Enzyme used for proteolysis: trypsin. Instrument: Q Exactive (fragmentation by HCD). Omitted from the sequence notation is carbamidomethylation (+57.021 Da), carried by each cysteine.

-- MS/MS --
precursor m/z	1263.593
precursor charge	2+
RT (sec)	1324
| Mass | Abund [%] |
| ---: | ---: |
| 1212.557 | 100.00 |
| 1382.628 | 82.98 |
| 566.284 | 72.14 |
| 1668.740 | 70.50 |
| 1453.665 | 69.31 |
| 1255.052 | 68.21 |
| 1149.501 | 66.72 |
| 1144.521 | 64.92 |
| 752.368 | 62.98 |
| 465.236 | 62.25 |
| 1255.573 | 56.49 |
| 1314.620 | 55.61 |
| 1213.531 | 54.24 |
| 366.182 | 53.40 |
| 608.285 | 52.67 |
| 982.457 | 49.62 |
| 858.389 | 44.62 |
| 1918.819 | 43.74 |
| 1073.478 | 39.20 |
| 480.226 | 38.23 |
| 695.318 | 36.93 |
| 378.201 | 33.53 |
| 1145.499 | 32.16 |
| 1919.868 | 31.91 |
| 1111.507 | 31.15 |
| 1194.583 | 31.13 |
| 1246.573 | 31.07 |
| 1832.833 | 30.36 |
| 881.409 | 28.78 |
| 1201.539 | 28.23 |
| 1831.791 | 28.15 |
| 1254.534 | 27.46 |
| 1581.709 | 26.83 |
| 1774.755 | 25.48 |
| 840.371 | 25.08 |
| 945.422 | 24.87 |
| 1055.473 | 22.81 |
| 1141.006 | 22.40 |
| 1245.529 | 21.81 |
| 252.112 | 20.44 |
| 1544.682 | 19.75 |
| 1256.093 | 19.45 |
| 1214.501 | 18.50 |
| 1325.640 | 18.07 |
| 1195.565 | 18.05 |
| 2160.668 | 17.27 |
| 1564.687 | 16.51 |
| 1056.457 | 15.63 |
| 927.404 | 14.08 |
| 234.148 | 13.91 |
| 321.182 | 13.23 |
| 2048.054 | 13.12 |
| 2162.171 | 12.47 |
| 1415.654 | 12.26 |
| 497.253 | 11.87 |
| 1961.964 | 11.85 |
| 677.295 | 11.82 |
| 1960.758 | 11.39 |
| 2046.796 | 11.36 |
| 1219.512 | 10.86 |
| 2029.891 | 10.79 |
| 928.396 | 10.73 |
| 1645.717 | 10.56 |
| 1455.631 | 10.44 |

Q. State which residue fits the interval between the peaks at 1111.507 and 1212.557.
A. The separation is 101.050, consistent with threonine (T) at residue mass 101.048.

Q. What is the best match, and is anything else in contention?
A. VEHNQSYSQAGITETEWTSGSSK (firm, 99%)

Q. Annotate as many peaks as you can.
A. y2 at 234.148 | int(HN) at 252.112 | y3 at 321.182 | b3 at 366.182 | y4 at 378.201 | y5 at 465.236 | b4 at 480.226 | y6 at 566.284 | b5 at 608.285 | b6-18 at 677.295 | b6 at 695.318 | y7 at 752.368 | b7-18 at 840.371 | b7 at 858.389 | y8 at 881.409 | b8-18 at 927.404 | b8-17 at 928.396 | b8 at 945.422 | y9 at 982.457 | b9-18 at 1055.473 | b9-17 at 1056.457 | b9 at 1073.478 | y10 at 1111.507 | y21-17(2+) at 1141.006 | b10 at 1144.521 | y21(2+) at 1149.501 | b11 at 1201.539 | y11 at 1212.557 | parent-17(2+) at 1255.052 | b12 at 1314.620 | y12 at 1325.640 | y13 at 1382.628 | b13 at 1415.654 | y14 at 1453.665 | b14 at 1544.682 | y15-17 at 1564.687 | y19-17 at 2029.891

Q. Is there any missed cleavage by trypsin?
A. Zero.

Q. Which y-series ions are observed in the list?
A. y2, y3, y4, y5, y6, y7, y8, y9, y10, y11, y12, y13, y14 and y21.

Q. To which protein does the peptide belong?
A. Lamina-associated polypeptide 2, isoforms beta/gamma (TMPO, P42167), residues 217 to 239.